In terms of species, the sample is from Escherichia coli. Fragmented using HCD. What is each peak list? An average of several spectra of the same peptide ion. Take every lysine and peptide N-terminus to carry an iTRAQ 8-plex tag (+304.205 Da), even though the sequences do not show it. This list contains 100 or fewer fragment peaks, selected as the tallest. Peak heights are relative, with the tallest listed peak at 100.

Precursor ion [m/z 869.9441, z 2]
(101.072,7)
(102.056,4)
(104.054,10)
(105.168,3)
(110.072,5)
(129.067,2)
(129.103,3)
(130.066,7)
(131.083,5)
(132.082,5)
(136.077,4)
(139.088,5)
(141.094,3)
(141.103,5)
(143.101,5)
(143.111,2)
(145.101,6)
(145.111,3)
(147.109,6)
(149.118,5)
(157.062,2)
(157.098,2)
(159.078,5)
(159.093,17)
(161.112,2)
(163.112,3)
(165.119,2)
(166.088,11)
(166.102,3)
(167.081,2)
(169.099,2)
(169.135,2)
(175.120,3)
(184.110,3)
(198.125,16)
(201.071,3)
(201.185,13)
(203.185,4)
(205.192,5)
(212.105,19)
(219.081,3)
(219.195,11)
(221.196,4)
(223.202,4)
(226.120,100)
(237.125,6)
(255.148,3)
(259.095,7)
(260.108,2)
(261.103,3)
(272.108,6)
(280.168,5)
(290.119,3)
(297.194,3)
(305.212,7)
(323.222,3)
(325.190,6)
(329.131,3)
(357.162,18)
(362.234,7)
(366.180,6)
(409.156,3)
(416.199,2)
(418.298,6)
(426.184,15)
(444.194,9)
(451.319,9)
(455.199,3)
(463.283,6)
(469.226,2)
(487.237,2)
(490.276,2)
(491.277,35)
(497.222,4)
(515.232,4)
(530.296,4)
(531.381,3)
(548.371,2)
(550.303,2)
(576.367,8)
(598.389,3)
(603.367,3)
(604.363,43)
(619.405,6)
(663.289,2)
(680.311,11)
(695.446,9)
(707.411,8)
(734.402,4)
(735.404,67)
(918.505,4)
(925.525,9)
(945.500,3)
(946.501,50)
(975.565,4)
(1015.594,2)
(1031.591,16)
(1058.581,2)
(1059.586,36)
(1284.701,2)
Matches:
1. GEIMPNIPQMSAF (prob. 0.99)
Backbone bonds with an ion: 9 of 12 | Protein match: Maltose/maltodextrin-binding periplasmic protein (malE, P0AEX9) | Order taken from the database: P5-N6, P8-Q9, M10-S11
Assignments: [(166.088, "y1"), (237.125, "y2"), (455.199, "y4"), (680.311, "y6"), (362.234, "b1"), (491.277, "b2"), (604.363, "b3"), (735.404, "b4"), (946.501, "b6"), (1059.586, "b7"), (1284.701, "b9"), (663.289, "y6-NH3"), (463.283, "a2"), (576.367, "a3"), (707.411, "a4"), (918.505, "a6"), (1031.591, "a7"), (272.108, "internal MSA-H2O"), (290.119, "internal MSA"), (325.190, "internal PNI"), (357.162, "internal PQM"), (444.194, "internal PQMS"), (515.232, "internal PQMSA"), (550.303, "internal PNIPQ"), (101.072, "Imm-Q"), (102.056, "Imm-E"), (104.054, "Imm-M"), (305.212, "intact tag")]